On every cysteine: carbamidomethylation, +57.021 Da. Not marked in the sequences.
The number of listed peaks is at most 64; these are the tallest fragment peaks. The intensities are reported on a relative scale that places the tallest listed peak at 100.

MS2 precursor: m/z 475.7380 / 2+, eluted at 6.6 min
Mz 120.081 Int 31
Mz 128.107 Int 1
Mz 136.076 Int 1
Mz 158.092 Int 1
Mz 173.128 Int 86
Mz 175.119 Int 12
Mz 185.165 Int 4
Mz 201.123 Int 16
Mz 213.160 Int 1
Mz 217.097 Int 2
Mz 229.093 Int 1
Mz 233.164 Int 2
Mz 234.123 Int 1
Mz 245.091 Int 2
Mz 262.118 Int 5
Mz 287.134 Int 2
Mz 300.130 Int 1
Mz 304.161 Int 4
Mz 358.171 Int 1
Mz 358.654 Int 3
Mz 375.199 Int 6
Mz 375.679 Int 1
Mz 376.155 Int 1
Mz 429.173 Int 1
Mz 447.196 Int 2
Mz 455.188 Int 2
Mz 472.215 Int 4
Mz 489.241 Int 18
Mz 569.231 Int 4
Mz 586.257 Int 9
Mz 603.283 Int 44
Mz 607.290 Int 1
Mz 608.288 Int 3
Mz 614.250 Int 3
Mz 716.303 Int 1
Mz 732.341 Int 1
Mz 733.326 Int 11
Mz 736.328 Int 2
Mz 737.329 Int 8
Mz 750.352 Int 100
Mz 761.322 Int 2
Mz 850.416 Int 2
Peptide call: SLFNNAER
Match probability: 0.99
Competing matches: none
Mods: none; Theoretical neutral mass: 949.4617 Da; Bond coverage: 6 of 7; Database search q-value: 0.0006; Observed mass: 949.461 Da; Order taken from the database: S1-L2
Interpreted peaks:
y1: 175.119
y2: 304.161
y3: 375.199
y4: 489.241
y5: 603.283
y6: 750.352
y6++: 375.679
b2: 201.123
y1-NH3: 158.092
y2-NH3: 287.134
y3-NH3: 358.171
y4-NH3: 472.215
y5-NH3: 586.257
y6-H2O: 732.341
y6-NH3: 733.326
a2: 173.128
int(NN): 229.093
int(FN-CO): 234.123
int(FN): 262.118
int(NNA): 300.130
int(NNAE): 429.173
int(FNNA): 447.196
immonium F: 120.081

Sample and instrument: The peptides result from digestion with trypsin. MS used: Orbitrap Fusion Lumos.